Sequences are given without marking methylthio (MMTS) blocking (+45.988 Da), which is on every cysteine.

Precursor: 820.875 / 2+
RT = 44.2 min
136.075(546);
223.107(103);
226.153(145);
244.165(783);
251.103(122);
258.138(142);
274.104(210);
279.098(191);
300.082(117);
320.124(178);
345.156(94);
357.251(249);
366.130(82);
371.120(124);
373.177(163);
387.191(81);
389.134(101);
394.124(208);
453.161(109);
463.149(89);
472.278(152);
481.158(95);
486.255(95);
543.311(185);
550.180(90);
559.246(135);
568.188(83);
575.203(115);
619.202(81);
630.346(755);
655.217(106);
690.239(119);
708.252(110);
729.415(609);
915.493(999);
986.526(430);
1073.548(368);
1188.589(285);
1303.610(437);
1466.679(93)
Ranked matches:
* SSYDDSAWVSADLPK (prob. 0.99)
Formula: C72H105N17O27 | Calculated monoisotopic mass: 1639.7366 Da | Share of listed intensity explained: 85% | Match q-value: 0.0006 | Measured neutral mass: 1639.735 Da | Order taken from the database: P14-K15
Matched peaks: 136.075 Y immonium; 223.107 int. SY-CO; 226.153 y2-H2O; 244.165 y2; 251.103 int. SY; 274.104 int. DSA; 279.098 int. YD; 320.124 b3-H2O; 345.156 int. SAW; 357.251 y3; 366.130 int. SYD; 394.124 int. YDD; 453.161 b4; 472.278 y4; 481.158 int. SYDD; 543.311 y5; 550.180 b5-H2O; 568.188 b5; 630.346 y6; 655.217 b6; 708.252 b7-H2O; 729.415 y7; 915.493 y8; 986.526 y9; 1073.548 y10; 1188.589 y11; 1303.610 y12; 1466.679 y13

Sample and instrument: The enzyme used for digestion was trypsin. The instrument in this experiment was TripleTOF 5600.